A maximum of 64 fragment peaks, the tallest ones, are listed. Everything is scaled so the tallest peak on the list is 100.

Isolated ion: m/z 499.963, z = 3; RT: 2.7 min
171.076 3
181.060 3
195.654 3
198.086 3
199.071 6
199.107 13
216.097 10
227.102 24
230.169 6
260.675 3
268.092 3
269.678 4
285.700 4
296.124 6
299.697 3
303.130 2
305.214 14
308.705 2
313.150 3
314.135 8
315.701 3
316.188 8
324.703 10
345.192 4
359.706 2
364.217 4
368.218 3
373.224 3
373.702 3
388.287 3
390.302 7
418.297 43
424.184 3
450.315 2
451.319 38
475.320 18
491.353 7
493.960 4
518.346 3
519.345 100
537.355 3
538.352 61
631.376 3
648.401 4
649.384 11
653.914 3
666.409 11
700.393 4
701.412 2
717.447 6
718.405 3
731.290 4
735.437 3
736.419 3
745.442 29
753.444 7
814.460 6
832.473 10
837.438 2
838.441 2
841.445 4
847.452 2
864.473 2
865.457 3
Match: (tmtpro)-LTPESQSK(tmtpro)
Est. probability: 0.99
Elemental formula: C53[13C]14H114N12[15N]4O21
Calculated mass: 1496.8696 Da
Matched intensity: 79%
Bonds covered: 6 of 7
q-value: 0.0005
Protein match: Synaptojanin-1 (SYNJ1, O43426)
Position in protein: 1219-1226
Protein's organism: Homo sapiens
Measured neutral mass: 1496.867 Da
Matched peaks: 519.35 [b2]; 538.35 [y2]; 418.30 [b1]; 451.32 [y1]; 745.44 [b4]; 227.10 [int(PE)]; 305.21 [cleaved tag]; 199.11 [int(TP)]; 649.38 [y3-NH3]; 666.41 [y3]; 324.70 [y3-H2O^2+]; 216.10 [int(SQ)]; 832.47 [b5]; 314.14 [int(PES)]; 753.44 [y4]; 491.35 [a2]; 390.30 [a1]; 814.46 [b5-H2O]; 717.45 [a4]; 296.12 [int(PES-H2O)]; 269.68 [y2^2+]; 493.96 [parent-H2O^3+]; 648.40 [y3-H2O]; 368.22 [y4-H2O^2+]; 260.68 [y2-H2O^2+]; 865.46 [y5-NH3]; 198.09 [int(SQ-H2O)]; 735.44 [y4-H2O]; 736.42 [y4-NH3]; 303.13 [int(SQS)]; 864.47 [y5-H2O]

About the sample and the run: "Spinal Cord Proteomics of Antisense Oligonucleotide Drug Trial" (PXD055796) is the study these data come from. This one is from Homo sapiens. Recorded for this sample: run type: fraction series; material: spinal cord tissue; extract: high-pH reversed-phase peptide fraction; fraction: 87. The peptides result from digestion with trypsin. For these measurements the instrument was Orbitrap Astral and fragmentation was done by HCD.